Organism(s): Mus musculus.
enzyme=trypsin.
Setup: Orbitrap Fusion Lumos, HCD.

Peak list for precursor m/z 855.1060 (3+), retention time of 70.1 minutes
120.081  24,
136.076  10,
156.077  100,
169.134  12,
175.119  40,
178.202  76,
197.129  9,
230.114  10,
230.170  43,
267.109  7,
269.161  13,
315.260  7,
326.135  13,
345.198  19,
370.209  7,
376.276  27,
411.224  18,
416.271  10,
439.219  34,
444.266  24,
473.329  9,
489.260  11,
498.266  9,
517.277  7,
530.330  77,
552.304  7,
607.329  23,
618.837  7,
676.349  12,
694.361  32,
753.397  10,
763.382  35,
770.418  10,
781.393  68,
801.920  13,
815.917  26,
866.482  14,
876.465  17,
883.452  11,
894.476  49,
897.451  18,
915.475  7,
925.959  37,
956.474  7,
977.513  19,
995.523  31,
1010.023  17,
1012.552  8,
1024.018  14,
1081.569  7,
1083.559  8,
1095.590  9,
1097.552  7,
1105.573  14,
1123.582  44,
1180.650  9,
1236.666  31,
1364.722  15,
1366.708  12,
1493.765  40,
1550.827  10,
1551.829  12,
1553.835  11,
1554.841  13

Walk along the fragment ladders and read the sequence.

A neutral mass of 2562.296 Da follows from the precursor at m/z 855.1060 with charge 3+.

y series, C-terminal residue first, counted from water plus a proton (19.018):
y1 156.077: +137.059 = H
y2 269.161: +113.084 = L/I
y3 370.209: +101.048 = T
y4 517.277: +147.068 = F
y? 770.418: +253.141 = a gap that could be P + R
End of the y ladder to MH+: 1792.89 = an unread stretch

b series, read from the N-terminus, beginning at a proton (1.007):
b1 345.198: +344.191 = D with the terminal +229.16
b2 444.266: +99.068 = V
b3 607.329: +163.063 = Y
b4 694.361: +87.032 = S
b5 781.393: +87.032 = S
b6 894.476: +113.083 = L/I
b7 995.523: +101.047 = T
b8 1123.582: +128.059 = Q
b9 1236.666: +113.084 = L/I
b10 1364.722: +128.056 = Q
b11 1493.765: +129.043 = E

The complement of y 770.418 lies 300.13 from b 1493.765: a gap that could be H + Y, or N + W

Putting the steps together: (+229.16)-DVYSSLTQLQE(300.13 Da)(253.141 Da)FTLH. This is not a full sequence. L = Leu or Ile.

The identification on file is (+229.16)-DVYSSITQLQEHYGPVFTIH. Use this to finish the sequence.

300.13: HY, 300.122 by calculation
253.141: GPV, 253.143 by calculation
Total: 2562.296 Da calculated, 2562.296 Da from the precursor.

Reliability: 99%
Fragment annotation: 120.08 = Imm-F, 136.08 = Imm-Y, 156.08 = y1, 169.13 = int. PV-CO, 197.13 = int. PV, 230.11 = int. TQ, 230.17 = cleaved tag, 267.11 = int. EH, 269.16 = y2, 345.20 = b1, 370.21 = y3, 416.27 = a2, 444.27 = b2, 517.28 = y4, 607.33 = b3, 676.35 = b4-H2O, 694.36 = b4, 753.40 = a5, 763.38 = b5-H2O, 770.42 = y7, 781.39 = b5, 815.92 = b12++, 866.48 = a6, 876.47 = b6-H2O, 883.45 = y15-NH3++, 894.48 = b6, 897.45 = b13++, 915.48 = y8-H2O, 925.96 = b14++, 977.51 = b7-H2O, 995.52 = b7, 1024.02 = b16++, 1095.59 = a8, 1097.55 = b17++, 1105.57 = b8-H2O, 1123.58 = b8, 1236.67 = b9, 1364.72 = b10, 1493.77 = b11